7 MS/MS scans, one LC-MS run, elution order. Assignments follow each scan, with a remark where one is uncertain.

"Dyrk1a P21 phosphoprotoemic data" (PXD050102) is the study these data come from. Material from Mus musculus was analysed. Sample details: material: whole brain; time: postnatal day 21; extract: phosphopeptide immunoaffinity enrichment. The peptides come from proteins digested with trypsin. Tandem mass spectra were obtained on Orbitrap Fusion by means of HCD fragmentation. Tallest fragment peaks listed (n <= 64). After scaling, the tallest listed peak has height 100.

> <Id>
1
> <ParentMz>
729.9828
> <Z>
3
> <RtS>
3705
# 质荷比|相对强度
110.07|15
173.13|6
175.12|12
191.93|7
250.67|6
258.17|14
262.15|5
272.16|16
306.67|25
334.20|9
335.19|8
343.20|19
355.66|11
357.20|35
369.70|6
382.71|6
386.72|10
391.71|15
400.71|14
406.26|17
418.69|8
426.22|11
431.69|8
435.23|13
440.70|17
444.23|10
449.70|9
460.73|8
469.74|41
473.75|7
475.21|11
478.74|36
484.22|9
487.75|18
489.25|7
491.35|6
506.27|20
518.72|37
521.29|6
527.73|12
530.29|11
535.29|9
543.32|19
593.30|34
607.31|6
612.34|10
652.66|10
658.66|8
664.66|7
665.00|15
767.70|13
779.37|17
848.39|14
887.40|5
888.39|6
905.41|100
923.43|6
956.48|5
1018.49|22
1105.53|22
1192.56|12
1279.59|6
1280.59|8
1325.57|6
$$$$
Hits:
#1 (tmtpro)-THS(ph)TSSSIGS(ph)GESPFSR (98%)
Calculated mass: 2186.9207 Da; Matched intensity: 56%; Protein: Protein NDRG3 (Ndrg3, Q9QYF9); Residues: 329-345; Taxon: Mus musculus
Peaks accounted for:
immonium H	110.07
y1	175.12
y2	262.15
b2++	272.16
b3-H3PO4++	306.67
b3++	355.66
b4-H3PO4++	357.20
b5-H3PO4++	400.71
b1	406.26
b5-H2O++	440.70
b6-H3PO4++	444.23
b5++	449.70
b6-H2O++	484.22
b7-H3PO4++	487.75
y4-NH3	489.25
y4	506.27
b7-H2O++	527.73
b2	543.32
y5	593.30
b3-H3PO4	612.34
y7	779.37
y8-H3PO4	848.39
y9-H3PO4	905.41
y10-H3PO4	1018.49
y11-H3PO4	1105.53
y12-H3PO4	1192.56
y13-H3PO4	1279.59
y13-H3PO4 isotope	1280.59

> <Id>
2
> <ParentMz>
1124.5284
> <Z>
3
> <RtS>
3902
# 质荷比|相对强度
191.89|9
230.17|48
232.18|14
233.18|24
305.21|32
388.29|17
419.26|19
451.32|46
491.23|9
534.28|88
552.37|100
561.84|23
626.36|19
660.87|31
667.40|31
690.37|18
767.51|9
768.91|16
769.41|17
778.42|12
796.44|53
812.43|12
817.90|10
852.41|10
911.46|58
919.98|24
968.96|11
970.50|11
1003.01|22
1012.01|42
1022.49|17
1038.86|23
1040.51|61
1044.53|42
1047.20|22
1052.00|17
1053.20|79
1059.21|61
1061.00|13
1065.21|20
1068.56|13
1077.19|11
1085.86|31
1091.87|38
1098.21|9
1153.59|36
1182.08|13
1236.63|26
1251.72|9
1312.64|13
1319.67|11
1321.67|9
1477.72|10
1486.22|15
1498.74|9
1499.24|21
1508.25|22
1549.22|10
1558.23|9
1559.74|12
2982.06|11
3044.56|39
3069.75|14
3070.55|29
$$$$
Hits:
#1 (tmtpro)-NDGVK(tmtpro)ES(ph)SESTNTT(ph)IEDEDTK(tmtpro) (90%)
Calculated mass: 3370.5524 Da; Matched intensity: 52%; Protein: Calcium/calmodulin-dependent protein kinase type II subunit alpha (Camk2a, P11798); Residues: 324-344; Taxon: Mus musculus
Peaks accounted for:
cleaved tag	305.21
b1	419.26
y1	451.32
b2	534.28
y2	552.37
b5++	561.84
b6++	626.36
b7-H3PO4++	660.87
y3	667.40
b4	690.37
b9-H3PO4++	768.91
b9-H3PO4++ isotope	769.41
y4-H2O	778.42
y4	796.44
b10-H3PO4++	812.43
b9++	817.90
b10-H2O++	852.41
y5	911.46
b12-H3PO4++	919.98
b12++	968.96
b13-H3PO4++	970.50
y6-H2O	1022.49
y6	1040.51
b14-H3PO4++	1061.00
p-H3PO4+++	1091.87
y7	1153.59
y8-H3PO4	1236.63
b6	1251.72

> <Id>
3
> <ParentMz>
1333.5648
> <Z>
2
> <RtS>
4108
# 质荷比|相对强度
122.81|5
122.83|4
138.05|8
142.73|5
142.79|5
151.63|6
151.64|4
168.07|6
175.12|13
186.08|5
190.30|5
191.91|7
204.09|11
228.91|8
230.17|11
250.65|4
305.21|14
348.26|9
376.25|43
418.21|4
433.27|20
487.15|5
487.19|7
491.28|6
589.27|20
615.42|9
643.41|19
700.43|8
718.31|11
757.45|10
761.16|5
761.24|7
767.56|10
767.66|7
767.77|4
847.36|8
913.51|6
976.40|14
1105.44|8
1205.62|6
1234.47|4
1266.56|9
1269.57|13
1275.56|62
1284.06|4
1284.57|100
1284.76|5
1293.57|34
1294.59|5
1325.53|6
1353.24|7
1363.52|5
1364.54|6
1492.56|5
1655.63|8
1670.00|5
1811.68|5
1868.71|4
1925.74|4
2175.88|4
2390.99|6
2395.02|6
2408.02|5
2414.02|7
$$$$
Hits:
#1 (tmtpro)-AGPLGGS(ph)SYEEEEEEEGGGGGER (55%)
#2 (tmtpro)-AGPLGGSS(ph)YEEEEEEEGGGGGER (45%)
Localization is not certain.
Protein: Nectin-1 (Nectin1, Q9JKF6); Residues: 427-449; Taxon: Mus musculus
Peaks accounted for (best match):
y1	175.12
cleaved tag	305.21
a1	348.26
b1	376.25
y4	418.21
b2	433.27
y7	589.27
a4	615.42
b4	643.41
b5	700.43
y8	718.31
b6	757.45
y9	847.36
b8-H3PO4	913.51
y10	976.40
y11	1105.44
b10-H3PO4	1205.62
y12	1234.47
p-H3PO4++	1284.57
y13	1363.52
y13 isotope	1364.54
y14	1492.56
y15	1655.63
y17-H3PO4	1811.68
y18-H3PO4	1868.71
y19-H3PO4	1925.74

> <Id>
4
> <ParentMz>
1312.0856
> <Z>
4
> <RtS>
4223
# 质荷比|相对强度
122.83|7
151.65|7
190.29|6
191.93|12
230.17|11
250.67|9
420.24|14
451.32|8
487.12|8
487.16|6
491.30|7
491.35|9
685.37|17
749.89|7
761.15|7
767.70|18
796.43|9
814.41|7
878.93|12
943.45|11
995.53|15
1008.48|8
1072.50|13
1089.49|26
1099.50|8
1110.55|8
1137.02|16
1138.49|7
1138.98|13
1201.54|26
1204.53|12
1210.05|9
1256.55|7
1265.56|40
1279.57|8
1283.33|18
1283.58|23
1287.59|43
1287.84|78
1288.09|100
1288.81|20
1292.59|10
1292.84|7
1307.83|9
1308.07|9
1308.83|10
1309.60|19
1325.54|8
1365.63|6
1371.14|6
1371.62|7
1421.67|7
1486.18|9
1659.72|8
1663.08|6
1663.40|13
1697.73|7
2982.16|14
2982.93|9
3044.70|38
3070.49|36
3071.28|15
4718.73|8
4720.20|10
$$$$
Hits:
#1 (tmtpro)-DLC(cam)EK(tmtpro)DEEEEEEEEQPITEPNS(ph)EEEREDDAQC(cam)QGK(tmtpro) (90%)
Calculated mass: 5244.2853 Da; Matched intensity: 55%; Protein: FH1/FH2 domain-containing protein 3 (Fhod3, Q76LL6); Residues: 396-430; Taxon: Mus musculus
Peaks accounted for:
b1	420.24
y1	451.32
b6++	685.37
b7++	749.89
y4	796.43
b8++	814.41
b9++	878.93
b10++	943.45
y6	995.53
b12++	1072.50
y16-H3PO4++	1089.49
y7	1110.55
b13++	1137.02
y16++	1138.49
y16++ isotope	1138.98
b14++	1201.54
y18-H3PO4++	1204.53
b15-H2O++	1256.55
b15++	1265.56
p-H3PO4++++	1287.59
p-H3PO4++++ isotope	1287.84
p-H3PO4++++ 2nd isotope	1288.09
p-NH3++++	1307.83
p-NH3++++ isotope	1308.07
y20-H3PO4++	1309.60

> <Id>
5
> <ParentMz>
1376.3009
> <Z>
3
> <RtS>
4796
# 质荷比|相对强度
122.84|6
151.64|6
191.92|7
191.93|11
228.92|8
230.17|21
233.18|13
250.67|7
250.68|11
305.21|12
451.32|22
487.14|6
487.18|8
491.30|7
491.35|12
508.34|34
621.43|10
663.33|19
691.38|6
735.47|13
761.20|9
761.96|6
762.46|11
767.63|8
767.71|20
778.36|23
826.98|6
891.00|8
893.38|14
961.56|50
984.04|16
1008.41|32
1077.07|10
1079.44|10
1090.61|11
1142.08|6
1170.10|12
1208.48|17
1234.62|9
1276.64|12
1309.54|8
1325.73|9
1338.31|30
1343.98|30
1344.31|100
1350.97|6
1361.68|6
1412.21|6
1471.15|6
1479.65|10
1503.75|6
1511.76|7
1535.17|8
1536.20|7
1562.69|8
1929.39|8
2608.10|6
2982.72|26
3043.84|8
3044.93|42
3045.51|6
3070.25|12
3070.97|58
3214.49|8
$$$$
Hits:
#1 (tmtpro)-GGQDDDDAET(ph)GLTEGEGEGEEEK(tmtpro)EPENLGK(tmtpro) (60%)
#2 (tmtpro)-GGQDDDDAETGLT(ph)EGEGEGEEEK(tmtpro)EPENLGK(tmtpro) (30%)
Localization is not certain.
Peaks accounted for (best match):
cleaved tag	305.21
y1	451.32
y2	508.34
y3	621.43
y4	735.47
y8++	761.96
y10++	891.00
y6	961.56
y12++	984.04
y14++	1077.07
y7	1090.61
y16++	1170.10
y17++	1234.62
y18-NH3++	1276.64
y20-NH3++	1361.68
y23-H3PO4++	1511.76

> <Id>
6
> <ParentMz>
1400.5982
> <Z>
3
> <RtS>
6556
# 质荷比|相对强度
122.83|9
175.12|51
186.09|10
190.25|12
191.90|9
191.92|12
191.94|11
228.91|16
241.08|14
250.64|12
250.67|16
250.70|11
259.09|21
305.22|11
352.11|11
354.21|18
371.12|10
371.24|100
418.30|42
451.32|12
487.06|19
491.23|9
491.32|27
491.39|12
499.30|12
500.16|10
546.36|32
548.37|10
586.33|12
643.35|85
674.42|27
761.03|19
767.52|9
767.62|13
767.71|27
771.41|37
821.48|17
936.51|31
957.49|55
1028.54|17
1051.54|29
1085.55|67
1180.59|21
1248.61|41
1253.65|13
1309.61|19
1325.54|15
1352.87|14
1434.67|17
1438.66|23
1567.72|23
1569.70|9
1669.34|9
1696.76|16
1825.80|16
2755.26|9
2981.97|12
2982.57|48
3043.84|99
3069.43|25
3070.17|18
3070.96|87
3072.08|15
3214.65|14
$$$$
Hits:
#1 (tmtpro)-IQQFDDEEEEEEEGQGSAES(ph)DGEYGAWQGSQPVR (60%)
#2 (tmtpro)-IQQFDDEEEEEEEGQGS(ph)AESDGEYGAWQGSQPVR (40%)
Localization is not certain.
Protein: Serine/threonine-protein phosphatase 6 regulatory subunit 1 (Ppp6r1, Q7TSI3); Residues: 617-650; Taxon: Mus musculus
Peaks accounted for (best match):
y1	175.12
internal-GQ	186.09
internal-EE-H2O	241.08
internal-EE	259.09
cleaved tag	305.22
y3-NH3	354.21
y3	371.24
b1	418.30
y4	499.30
b2	546.36
y5	586.33
y6	643.35
b3	674.42
y7	771.41
b4	821.48
b5	936.51
y8	957.49
y9	1028.54
b6	1051.54
y10	1085.55
b7	1180.59
y11	1248.61
b8	1309.61
y13	1434.67
b9	1438.66
b10	1567.72
b11	1696.76
b12	1825.80

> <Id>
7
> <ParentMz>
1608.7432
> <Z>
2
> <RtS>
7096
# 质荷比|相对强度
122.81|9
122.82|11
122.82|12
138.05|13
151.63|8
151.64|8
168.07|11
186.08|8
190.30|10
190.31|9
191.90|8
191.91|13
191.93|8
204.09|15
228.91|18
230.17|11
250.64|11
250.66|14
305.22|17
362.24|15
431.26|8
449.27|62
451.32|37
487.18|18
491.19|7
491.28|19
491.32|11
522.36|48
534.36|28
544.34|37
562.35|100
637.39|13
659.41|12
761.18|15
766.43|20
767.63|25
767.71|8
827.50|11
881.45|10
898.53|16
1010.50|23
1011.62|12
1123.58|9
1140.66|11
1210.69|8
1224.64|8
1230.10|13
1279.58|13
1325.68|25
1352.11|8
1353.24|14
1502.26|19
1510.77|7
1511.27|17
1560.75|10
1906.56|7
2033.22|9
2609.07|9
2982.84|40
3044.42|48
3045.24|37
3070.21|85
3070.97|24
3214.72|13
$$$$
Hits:
#1 (tmtpro)-GSLPPAALES(ph)SDS(ph)TNTTIEDEDAK(tmtpro) (25%)
#2 (tmtpro)-GSLPPAALES(ph)S(ph)DSTNTTIEDEDAK(tmtpro) (25%)
#3 (tmtpro)-GSLPPAALESS(ph)DS(ph)TNTTIEDEDAK(tmtpro) (20%)
#4 (tmtpro)-GSLPPAALES(ph)SDST(ph)NTTIEDEDAK(tmtpro) (10%)
Localization is not certain.
Peaks accounted for (best match):
cleaved tag	305.22
b1	362.24
b2-H2O	431.26
b2	449.27
y1	451.32
y2	522.36
a3	534.36
b3-H2O	544.34
b3	562.35
y3	637.39
b4	659.41
y4	766.43
b6	827.50
y5	881.45
b7	898.53
y6	1010.50
b8	1011.62
y7	1123.58
b9	1140.66
y8	1224.64
y9	1325.68